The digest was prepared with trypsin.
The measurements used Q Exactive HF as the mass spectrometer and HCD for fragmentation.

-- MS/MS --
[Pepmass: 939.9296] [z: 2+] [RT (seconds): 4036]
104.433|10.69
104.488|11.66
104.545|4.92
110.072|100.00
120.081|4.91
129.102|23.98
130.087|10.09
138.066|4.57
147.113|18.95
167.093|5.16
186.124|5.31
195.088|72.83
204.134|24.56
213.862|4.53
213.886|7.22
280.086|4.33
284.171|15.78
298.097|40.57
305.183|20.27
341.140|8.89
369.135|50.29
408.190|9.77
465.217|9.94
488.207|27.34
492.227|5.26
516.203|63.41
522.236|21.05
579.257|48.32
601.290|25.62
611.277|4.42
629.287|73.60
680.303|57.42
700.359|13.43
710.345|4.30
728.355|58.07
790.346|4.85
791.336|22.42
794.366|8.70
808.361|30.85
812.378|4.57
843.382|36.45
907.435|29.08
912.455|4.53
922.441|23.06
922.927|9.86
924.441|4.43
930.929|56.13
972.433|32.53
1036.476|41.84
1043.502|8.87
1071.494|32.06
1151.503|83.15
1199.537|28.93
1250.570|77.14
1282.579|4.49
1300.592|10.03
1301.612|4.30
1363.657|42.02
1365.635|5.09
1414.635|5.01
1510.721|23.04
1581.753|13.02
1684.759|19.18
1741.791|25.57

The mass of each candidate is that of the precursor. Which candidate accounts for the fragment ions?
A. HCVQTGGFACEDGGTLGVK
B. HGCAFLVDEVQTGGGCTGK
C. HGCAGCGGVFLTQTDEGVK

Answer: B, HGCAFLVDEVQTGGGCTGK.

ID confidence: high
Fragment annotation: y1 +K at 147.113, y2 +G at 204.134, y3 +T at 305.183, y4 +C at 408.190, y5 +G at 465.217, y6 +G at 522.236, y7 +G at 579.257, y8 +T at 680.303, y9 +Q at 808.361, y10 +V at 907.435, y11 +E at 1036.476, y12 +D at 1151.503, y13 +V at 1250.570, y14 +L at 1363.657, y15 +F at 1510.721, y16 +A at 1581.753, y17 +C at 1684.759, y18 +G at 1741.791, b2 +HG at 195.088, b3 +C at 298.097, b4 +A at 369.135, b5 +F at 516.203, b6 +L at 629.287, b7 +V at 728.355, b8 +D at 843.382, b9 +E at 972.433, b10 +V at 1071.494, b11 +Q at 1199.537, b12 +T at 1300.592, b14 +GG at 1414.635, y1-18 at 129.102, y1-17 at 130.087, y2-18 at 186.124, y9-18 at 790.346, y9-17 at 791.336, b3-18 at 280.086, b6-18 at 611.277, b7-18 at 710.345, b12-18 at 1282.579, a2 at 167.093, a4 at 341.140, a5 at 488.207, a6 at 601.290, a7 at 700.359, a10 at 1043.502, parent-18^2 at 930.929, imm(H) at 110.072, imm(F) at 120.081